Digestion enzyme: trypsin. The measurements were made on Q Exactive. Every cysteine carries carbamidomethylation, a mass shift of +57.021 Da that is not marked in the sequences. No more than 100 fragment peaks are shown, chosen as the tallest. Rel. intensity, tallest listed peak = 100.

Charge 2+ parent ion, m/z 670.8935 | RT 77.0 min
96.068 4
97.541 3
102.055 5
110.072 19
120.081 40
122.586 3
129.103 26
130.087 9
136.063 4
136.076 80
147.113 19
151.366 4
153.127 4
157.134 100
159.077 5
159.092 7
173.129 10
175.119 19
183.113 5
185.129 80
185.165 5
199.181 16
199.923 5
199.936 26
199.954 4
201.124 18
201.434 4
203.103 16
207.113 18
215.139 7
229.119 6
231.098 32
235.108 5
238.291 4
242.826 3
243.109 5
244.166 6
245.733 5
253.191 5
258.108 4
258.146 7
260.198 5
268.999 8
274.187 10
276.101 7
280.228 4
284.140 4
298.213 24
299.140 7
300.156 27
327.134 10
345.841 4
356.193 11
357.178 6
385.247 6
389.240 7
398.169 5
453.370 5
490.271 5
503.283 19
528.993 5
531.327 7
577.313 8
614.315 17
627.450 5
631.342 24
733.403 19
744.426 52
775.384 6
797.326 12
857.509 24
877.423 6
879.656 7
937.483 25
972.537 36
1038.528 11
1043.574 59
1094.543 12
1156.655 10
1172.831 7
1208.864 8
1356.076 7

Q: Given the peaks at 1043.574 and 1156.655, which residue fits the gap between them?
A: The gap amounts to 113.081; the matching residue is leucine or isoleucine (L/I) at residue mass 113.084.

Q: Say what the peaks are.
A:
102.055: immonium E
129.103: y1-H2O
130.087: y1-NH3
147.113: y1
157.134: a2
185.129: b2
201.124: int(DI-CO)
229.119: int(DI)
243.109: int(QN)
258.146: y2-H2O
298.213: b3
300.156: int(LAD)
356.193: int(IQN)
357.178: int(NLE)
389.240: y3
503.283: y4
614.315: y5-NH3
631.342: y5
744.426: y6
857.509: y7
972.537: y8
1043.574: y9
1156.655: y10

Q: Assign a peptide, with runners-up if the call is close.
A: AILADIIQNLEK
Estimated confidence: 99%

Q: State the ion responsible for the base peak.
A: The signal at m/z 157.134 is annotated a2: the first 2 residues (AI), charge 1+, minus CO.